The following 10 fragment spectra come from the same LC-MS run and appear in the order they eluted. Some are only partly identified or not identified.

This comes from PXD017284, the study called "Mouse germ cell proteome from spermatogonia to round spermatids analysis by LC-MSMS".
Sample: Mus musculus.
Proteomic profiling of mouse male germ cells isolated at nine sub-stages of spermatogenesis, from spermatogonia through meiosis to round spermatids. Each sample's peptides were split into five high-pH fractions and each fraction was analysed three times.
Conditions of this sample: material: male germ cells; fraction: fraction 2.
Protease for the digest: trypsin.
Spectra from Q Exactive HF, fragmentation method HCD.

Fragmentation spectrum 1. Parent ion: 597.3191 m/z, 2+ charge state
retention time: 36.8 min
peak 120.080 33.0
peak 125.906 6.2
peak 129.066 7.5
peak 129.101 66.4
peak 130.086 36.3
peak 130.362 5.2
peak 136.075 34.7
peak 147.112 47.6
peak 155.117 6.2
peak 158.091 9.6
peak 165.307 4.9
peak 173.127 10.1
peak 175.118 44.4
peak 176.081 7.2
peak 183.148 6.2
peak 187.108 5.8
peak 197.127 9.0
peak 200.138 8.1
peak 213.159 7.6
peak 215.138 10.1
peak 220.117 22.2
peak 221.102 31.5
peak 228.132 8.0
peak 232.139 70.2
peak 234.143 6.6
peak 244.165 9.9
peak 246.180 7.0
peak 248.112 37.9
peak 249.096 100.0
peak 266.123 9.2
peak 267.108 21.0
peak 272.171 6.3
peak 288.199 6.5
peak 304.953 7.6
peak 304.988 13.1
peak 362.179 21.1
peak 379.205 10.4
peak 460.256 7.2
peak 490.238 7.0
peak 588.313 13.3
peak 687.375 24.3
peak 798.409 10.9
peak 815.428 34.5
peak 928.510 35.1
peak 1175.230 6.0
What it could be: {"QHIQINLN(+0.98)GR": 0.98}
Calculated monoisotopic mass: 1192.6313 Da; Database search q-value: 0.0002; From protein: RNA N(6)-adenosine-methyltransferase METTL16 (Mettl16, Q9CQG2)
Peak identities: y1-17 at 158.091; y1 at 175.118; int(IN-28) at 200.138; int(IN) at 228.132; y2 at 232.139; b2-18 at 248.112; b2-17 at 249.096; b2 at 266.123; b3-17 at 362.179; b3 at 379.205; y4 at 460.256; b4-17 at 490.238; parent-18(2+) at 588.313; y6 at 687.375; y7-17 at 798.409; y7 at 815.428; y8 at 928.510

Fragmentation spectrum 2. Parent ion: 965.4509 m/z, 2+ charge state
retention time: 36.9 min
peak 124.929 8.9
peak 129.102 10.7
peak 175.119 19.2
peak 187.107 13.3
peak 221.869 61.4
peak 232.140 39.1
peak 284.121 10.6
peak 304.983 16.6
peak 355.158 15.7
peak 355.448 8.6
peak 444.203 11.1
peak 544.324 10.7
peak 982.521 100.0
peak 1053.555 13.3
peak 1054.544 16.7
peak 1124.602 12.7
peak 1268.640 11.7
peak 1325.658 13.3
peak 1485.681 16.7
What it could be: {"DVSAAC(+57.02)GGSAAPGFHQQLR as its M+1 isotope": 0.90}
Calculated monoisotopic mass: 1927.8959 Da; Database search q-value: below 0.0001; From protein: Histone acetyltransferase KAT6A (Kat6a, Q8BZ21)
Peak identities: y1 at 175.119; a2 at 187.107; b3-18 at 284.121; b4-18 at 355.158; b5 at 444.203; y4 at 544.324; y8 at 982.521; y9 at 1053.555; y10 at 1124.602; y12 at 1268.640; y13 at 1325.658; y14 at 1485.681

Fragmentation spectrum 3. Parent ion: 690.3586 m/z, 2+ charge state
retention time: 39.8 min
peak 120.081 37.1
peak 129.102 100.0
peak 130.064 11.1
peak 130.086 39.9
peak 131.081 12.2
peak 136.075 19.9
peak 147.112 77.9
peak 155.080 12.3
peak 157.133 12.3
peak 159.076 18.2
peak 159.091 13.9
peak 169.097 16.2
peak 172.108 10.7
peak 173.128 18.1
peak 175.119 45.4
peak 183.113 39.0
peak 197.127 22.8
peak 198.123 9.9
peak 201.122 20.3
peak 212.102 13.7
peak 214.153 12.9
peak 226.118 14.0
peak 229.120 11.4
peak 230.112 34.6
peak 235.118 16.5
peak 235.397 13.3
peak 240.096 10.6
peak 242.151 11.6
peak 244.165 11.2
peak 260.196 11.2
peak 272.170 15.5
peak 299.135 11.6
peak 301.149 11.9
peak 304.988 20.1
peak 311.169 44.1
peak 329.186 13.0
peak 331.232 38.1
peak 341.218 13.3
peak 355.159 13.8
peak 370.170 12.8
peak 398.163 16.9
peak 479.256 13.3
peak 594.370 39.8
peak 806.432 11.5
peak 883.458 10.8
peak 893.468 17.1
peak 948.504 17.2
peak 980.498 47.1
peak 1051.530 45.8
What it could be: {"VTQASSNN(+0.98)FVAIK": 0.50, "VTQASSN(+0.98)NFVAIK": 0.45}
From protein: UBX domain-containing protein 4 (Ubxn4, Q8VCH8)
Peak identities (first sequence): imm F at 120.081; y1-18 at 129.102; y1-17 at 130.086; int(AS-28) at 131.081; y1 at 147.112; int(AS) at 159.076; a2 at 173.128; b2-18 at 183.113; b2 at 201.122; int(TQ-18) at 212.102; int(TQ) at 230.112; y2 at 260.196; int(TQA) at 301.149; b3-18 at 311.169; y3 at 331.232; y7 at 806.432; y8 at 893.468; y9 at 980.498; y10 at 1051.530

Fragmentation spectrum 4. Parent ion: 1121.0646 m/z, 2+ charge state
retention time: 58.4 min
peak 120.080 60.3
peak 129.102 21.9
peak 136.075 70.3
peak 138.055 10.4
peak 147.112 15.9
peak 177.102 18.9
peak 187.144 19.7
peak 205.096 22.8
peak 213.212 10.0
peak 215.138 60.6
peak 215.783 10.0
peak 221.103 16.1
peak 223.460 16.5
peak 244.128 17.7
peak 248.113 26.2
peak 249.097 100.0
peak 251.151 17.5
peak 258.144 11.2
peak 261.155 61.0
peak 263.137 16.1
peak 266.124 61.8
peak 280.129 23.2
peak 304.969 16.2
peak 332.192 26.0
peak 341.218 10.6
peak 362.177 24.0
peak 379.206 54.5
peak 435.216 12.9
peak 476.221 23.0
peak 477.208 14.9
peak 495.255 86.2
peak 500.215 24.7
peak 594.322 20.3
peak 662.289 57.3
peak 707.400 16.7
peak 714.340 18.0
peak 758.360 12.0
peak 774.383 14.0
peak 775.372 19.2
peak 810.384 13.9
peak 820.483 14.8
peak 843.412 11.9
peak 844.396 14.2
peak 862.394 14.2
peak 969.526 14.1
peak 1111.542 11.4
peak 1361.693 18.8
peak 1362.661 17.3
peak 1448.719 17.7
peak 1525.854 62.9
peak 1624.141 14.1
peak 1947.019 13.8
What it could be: {"QHLN(+0.98)GQISPNSENLLVYANK as its M+1 isotope": 0.90}
Calculated monoisotopic mass: 2239.1233 Da; From protein: Probable RNA-binding protein 46 (Rbm46, P86049)
Peak identities: y1-18 at 129.102; imm Y at 136.075; y1 at 147.112; y2-17 at 244.128; b2-18 at 248.113; b2-17 at 249.097; int(HL) at 251.151; y2 at 261.155; int(VY) at 263.137; b2 at 266.124; y3 at 332.192; int(NLL) at 341.218; b3-17 at 362.177; b3 at 379.206; b4-18 at 476.221; b4-17 at 477.208; y4 at 495.255; y5 at 594.322; b6-17 at 662.289; y6 at 707.400; b14-18(2+) at 758.360; b7-18 at 774.383; b7-17 at 775.372; y7 at 820.483; b8-17 at 862.394; parent-18(2+) at 1111.542; y12 at 1361.693; y13 at 1448.719

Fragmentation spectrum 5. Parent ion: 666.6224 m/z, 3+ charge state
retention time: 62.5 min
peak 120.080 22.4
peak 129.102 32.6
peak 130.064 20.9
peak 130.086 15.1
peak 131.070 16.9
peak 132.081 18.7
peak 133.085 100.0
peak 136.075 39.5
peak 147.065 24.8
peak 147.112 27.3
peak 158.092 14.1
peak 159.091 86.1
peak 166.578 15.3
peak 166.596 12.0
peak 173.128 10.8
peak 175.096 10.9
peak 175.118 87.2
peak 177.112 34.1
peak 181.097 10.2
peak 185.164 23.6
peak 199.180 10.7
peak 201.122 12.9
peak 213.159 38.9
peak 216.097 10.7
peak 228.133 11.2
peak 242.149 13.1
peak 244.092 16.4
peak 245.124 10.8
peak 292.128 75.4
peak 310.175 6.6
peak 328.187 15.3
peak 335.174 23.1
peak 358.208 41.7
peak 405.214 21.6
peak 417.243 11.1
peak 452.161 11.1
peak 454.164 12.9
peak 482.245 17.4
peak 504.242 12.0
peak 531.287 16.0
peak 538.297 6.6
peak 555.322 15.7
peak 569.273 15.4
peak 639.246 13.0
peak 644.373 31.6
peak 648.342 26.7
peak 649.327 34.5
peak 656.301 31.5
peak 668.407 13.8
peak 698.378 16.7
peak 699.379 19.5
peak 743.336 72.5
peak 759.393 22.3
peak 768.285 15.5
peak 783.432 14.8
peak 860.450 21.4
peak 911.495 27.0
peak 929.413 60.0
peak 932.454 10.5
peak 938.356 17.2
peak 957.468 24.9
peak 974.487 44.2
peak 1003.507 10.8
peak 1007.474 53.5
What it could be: {"SNHN(+0.98)GQETSLWSSSFGMK": 0.85, "SN(+0.98)HNGQETSLWSSSFGMK": 0.10}
Calculated monoisotopic mass: 1996.8585 Da; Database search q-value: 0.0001; From protein: Glycerol-3-phosphate acyltransferase 2, mitochondrial (Gpat2, Q14DK4)
Peak identities (first sequence): imm F at 120.080; y1-18 at 129.102; y1-17 at 130.086; y2-17(2+) at 131.070; y1 at 147.112; imm W at 159.091; int(SFG) at 292.128; y3 at 335.174; b4 at 454.164; y4 at 482.245; y5 at 569.273; b6 at 639.246; y6 at 656.301; y7 at 743.336; b7 at 768.285; y8 at 929.413; b9-18 at 938.356

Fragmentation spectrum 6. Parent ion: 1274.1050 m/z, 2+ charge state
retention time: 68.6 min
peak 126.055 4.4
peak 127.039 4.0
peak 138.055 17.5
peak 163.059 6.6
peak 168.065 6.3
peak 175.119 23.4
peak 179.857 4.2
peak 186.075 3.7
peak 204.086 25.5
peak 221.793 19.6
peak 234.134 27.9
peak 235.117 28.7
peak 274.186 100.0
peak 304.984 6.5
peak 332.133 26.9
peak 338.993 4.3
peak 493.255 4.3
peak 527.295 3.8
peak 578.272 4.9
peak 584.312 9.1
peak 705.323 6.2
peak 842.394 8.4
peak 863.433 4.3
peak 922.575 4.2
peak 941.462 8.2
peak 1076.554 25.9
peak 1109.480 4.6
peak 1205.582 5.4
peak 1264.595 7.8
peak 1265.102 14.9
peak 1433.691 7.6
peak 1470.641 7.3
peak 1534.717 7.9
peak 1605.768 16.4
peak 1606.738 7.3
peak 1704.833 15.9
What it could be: {"HPDQQHVVATGGQDGMLSIWDVR as its M+1 isotope": 0.90}
Calculated monoisotopic mass: 2545.2132 Da; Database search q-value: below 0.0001; From protein: Nucleoporin Nup43 (Nup43, P59235)
Peak identities: y1 at 175.119; b2 at 235.117; y2 at 274.186; b3-18 at 332.133; b7 at 842.394; b8 at 941.462; y9 at 1076.554; parent-18(2+) at 1264.595; parent-17(2+) at 1265.102; y13 at 1433.691; y14 at 1534.717; y15 at 1605.768; y16 at 1704.833

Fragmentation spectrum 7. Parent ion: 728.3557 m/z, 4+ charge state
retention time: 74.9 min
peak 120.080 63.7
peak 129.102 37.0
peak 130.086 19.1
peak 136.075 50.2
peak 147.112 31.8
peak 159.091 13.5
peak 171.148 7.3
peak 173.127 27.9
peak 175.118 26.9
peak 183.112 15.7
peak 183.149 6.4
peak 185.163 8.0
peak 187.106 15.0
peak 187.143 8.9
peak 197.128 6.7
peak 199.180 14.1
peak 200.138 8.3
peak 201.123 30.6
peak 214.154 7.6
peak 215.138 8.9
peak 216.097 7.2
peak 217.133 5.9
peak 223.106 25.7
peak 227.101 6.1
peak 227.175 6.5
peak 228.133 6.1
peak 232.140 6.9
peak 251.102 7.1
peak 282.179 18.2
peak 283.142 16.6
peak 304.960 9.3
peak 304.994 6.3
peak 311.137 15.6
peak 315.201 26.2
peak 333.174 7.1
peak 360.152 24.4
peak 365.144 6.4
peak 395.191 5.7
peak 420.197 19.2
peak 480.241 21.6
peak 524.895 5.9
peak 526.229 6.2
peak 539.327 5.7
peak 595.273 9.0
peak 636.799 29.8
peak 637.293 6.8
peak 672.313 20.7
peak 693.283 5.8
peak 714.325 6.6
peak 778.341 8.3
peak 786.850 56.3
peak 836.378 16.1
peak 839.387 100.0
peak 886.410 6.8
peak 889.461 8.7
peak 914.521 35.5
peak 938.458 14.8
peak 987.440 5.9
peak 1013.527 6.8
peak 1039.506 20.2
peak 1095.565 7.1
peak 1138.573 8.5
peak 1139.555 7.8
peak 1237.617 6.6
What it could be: {"M(+15.99)KETAHSVLGSDANDVVVTVPFDFGEK as its M+2 isotope": 0.98}
Calculated monoisotopic mass: 2907.3960 Da; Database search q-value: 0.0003; From protein: Heat shock 70 kDa protein 14 (Hspa14, Q99M31)
Peak identities: imm F at 120.080; y1-18 at 129.102; y1-17 at 130.086; y1 at 147.112; int(VT-28) at 173.127; int(VT-18) at 183.112; int(SV) at 187.106; int(VP) at 197.128; int(VT) at 201.123; y3 at 333.174; int(PFD) at 360.152; y7(2+) at 420.197; y4 at 480.241; b15(3+) at 524.895; y5 at 595.273; b12(2+) at 636.799; b13(2+) at 672.313; int(PFDFGE) at 693.283; b6 at 714.325; b15-17(2+) at 778.341; b15(2+) at 786.850; b16(2+) at 836.378; y7 at 839.387; y8 at 938.458; b9 at 1013.527; y9 at 1039.506; y10 at 1138.573; b11-18 at 1139.555

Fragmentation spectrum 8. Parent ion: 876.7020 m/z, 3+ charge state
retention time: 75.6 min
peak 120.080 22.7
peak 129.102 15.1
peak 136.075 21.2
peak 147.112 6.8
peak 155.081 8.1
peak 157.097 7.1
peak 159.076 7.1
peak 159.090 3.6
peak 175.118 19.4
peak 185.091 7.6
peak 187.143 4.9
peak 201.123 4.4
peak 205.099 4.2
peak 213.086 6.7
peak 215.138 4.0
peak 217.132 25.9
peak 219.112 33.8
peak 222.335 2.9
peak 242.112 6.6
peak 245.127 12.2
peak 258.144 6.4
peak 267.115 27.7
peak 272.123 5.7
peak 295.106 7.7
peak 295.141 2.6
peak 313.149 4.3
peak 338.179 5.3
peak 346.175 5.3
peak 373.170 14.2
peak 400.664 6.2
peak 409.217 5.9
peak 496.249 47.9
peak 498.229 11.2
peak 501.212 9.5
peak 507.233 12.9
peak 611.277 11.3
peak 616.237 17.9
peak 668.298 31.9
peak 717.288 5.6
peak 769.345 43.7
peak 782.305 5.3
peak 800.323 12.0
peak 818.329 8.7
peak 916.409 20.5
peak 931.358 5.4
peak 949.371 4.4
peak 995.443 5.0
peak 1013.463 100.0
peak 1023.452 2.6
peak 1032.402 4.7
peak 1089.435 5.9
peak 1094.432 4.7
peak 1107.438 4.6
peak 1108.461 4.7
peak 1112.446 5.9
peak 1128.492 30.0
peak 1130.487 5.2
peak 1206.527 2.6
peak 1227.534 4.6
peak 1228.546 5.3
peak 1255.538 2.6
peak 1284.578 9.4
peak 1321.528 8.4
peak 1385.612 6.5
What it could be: {"YMPGSAGMDTTMTGVDPFTGN(+0.98)SAYR": 0.99}
Calculated monoisotopic mass: 2627.0978 Da; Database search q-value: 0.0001; From protein: Phospholipase A-2-activating protein (Plaa, P27612)
Peak identities: imm F at 120.080; int(GV-28) at 129.102; imm Y at 136.075; int(PG) at 155.081; int(GV) at 157.097; int(SA) at 159.076; y1 at 175.118; int(DP-28) at 185.091; int(DP) at 213.086; int(PF-28) at 217.132; int(PGS) at 242.112; int(PF) at 245.127; int(TGV) at 258.144; a2 at 267.115; int(GVD) at 272.123; b2 at 295.106; int(PGSA) at 313.149; y2 at 338.179; int(PFT) at 346.175; int(TGVD) at 373.170; y3 at 409.217; y4 at 496.249; y9-18(2+) at 498.229; int(PGSAGM) at 501.212; y9(2+) at 507.233; y5 at 611.277; y6 at 668.298; y7 at 769.345; y8 at 916.409; y9-18 at 995.443; y9 at 1013.463; b11-18 at 1094.432; b11 at 1112.446; y10 at 1128.492; y12 at 1284.578; y13 at 1385.612

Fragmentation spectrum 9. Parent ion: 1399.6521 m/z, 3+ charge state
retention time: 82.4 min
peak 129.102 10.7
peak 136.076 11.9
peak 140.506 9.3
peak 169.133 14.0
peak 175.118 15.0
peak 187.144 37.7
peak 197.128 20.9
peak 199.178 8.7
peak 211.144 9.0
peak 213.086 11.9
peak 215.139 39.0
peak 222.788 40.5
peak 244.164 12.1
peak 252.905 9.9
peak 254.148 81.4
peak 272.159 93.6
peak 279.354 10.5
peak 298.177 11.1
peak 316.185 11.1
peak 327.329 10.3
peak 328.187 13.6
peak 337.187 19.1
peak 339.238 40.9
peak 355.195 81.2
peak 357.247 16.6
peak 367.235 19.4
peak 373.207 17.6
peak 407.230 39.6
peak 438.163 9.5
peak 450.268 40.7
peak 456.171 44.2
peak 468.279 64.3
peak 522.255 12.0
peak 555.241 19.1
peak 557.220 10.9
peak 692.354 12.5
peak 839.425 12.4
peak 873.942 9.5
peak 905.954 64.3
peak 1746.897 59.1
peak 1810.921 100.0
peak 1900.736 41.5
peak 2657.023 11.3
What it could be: {"LGTITPDGADVYSYDEDDMVLDPSLAEHLSHFGIDM(+15.99)LK as its M+1 isotope": 0.60}
Peak identities: y1-18 at 129.102; imm Y at 136.076; int(TI-28) at 187.144; int(TI-18) at 197.128; int(PD) at 213.086; int(TI) at 215.139; a3 at 244.164; b3-18 at 254.148; b3 at 272.159; int(PSL) at 298.177; int(TIT) at 316.185; int(VLD) at 328.187; b4-18 at 367.235; int(GTIT) at 373.207; y3 at 407.230; int(PDGAD) at 456.171; b5-18 at 468.279; y4 at 522.255; y6 at 692.354; y7 at 839.425; y16(2+) at 905.954; y16-64 at 1746.897; y16 at 1810.921

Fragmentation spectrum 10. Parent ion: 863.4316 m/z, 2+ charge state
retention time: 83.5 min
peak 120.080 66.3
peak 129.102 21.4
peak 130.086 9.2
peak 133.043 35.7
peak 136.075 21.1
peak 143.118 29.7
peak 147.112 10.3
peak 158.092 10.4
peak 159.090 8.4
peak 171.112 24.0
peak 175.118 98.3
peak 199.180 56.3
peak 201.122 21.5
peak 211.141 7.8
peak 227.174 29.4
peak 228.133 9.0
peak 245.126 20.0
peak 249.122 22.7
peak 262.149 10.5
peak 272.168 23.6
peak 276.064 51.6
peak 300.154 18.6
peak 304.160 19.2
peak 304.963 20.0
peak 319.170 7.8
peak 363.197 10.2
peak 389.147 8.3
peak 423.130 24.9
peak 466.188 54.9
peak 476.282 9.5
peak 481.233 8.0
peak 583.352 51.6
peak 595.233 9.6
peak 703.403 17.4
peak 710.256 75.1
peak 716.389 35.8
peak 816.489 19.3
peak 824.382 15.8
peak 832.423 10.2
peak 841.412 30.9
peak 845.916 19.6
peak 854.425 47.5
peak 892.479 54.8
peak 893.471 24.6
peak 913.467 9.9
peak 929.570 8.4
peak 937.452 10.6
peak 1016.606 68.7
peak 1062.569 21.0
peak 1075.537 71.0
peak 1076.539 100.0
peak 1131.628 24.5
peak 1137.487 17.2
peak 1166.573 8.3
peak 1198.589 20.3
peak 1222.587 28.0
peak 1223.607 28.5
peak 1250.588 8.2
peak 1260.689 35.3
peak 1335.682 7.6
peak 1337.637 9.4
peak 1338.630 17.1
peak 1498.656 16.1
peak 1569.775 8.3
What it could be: {"GLGTDEDSILNLLTSR + a sodium ion in place of a proton (+21.982 Da) (site open)": 0.90}
From protein: Annexin A5 (Anxa5, P48036)
Peak identities: a2 at 143.118; y1-17 at 158.092; b2 at 171.112; y1 at 175.118; b3 at 228.133; y2-17 at 245.126; y2 at 262.149; y3 at 363.197; b5 at 466.188; y4 at 476.282; b6 at 595.233; y6 at 703.403; b7 at 710.256; y7 at 816.489; parent-18(2+) at 854.425; y8 at 929.570; y9 at 1016.606; y10 at 1131.628; b11 at 1137.487; a12 at 1222.587; b12 at 1250.588; y11 at 1260.689